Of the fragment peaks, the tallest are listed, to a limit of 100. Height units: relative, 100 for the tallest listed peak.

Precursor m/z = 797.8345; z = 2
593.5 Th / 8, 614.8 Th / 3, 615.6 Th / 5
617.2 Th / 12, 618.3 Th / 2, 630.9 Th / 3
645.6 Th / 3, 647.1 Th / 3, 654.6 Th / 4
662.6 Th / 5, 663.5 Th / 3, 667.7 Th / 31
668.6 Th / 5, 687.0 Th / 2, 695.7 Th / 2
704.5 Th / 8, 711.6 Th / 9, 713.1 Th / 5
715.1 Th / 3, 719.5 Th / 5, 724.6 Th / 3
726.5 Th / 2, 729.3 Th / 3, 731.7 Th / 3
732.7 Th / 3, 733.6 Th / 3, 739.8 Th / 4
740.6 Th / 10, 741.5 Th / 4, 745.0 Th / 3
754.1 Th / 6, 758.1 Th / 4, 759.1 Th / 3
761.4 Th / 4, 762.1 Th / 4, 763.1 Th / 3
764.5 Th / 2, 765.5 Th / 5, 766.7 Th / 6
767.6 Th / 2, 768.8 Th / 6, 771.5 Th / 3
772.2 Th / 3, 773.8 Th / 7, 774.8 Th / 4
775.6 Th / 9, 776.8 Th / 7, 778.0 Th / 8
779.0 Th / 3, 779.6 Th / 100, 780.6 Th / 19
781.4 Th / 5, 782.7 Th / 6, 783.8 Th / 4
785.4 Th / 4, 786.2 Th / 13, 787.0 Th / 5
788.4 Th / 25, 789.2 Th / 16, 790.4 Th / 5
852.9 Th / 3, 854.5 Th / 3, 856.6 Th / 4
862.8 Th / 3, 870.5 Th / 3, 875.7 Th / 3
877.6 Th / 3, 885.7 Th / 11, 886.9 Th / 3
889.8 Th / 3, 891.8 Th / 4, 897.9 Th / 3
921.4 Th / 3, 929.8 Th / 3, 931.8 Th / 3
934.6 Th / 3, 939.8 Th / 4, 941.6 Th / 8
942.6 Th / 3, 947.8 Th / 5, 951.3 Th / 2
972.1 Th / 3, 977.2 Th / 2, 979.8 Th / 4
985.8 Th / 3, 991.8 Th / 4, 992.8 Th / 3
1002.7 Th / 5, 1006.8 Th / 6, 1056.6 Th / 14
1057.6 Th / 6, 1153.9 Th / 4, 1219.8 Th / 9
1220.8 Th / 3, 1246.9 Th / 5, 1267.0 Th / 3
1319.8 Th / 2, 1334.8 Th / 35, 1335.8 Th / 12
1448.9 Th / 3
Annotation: 593.5 y5; 740.6 y6 +F; 854.5 y7 +N; 941.6 y8 +S; 1056.6 y9 +D; 1219.8 y10 +Y; 1334.8 y11 +D; 667.7 y11 2+; 1002.7 b8; 1319.8 b11 +SDD; 942.6 y8 isotope; 1057.6 y9 isotope; 1220.8 y10 isotope; 1335.8 y11 isotope
ID: FIDYDSNFSDDEK
Assignment confidence: high, 99%
Modifications: none | Error: +4.6 ppm | Matched intensity: 23% | Bonds covered: 8 of 12 | Precursor neutral mass: 1593.654 Da | Residues whose order the peaks leave open: F1-I2, S9-D11, E12-K13

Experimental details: This sample is of Selaginella moellendorffii origin. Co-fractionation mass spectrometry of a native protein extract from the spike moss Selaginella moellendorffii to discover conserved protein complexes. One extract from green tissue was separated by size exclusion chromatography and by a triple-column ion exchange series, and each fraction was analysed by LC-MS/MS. Recorded for this sample: run type: fraction series; material: green tissue; extract: native protein extract, size exclusion chromatography; fraction: SEC fraction 20. Cleaved with trypsin. Acquisition instrument: Orbitrap Fusion Lumos. The fragment scans are low resolution (about ±0.5 m/z).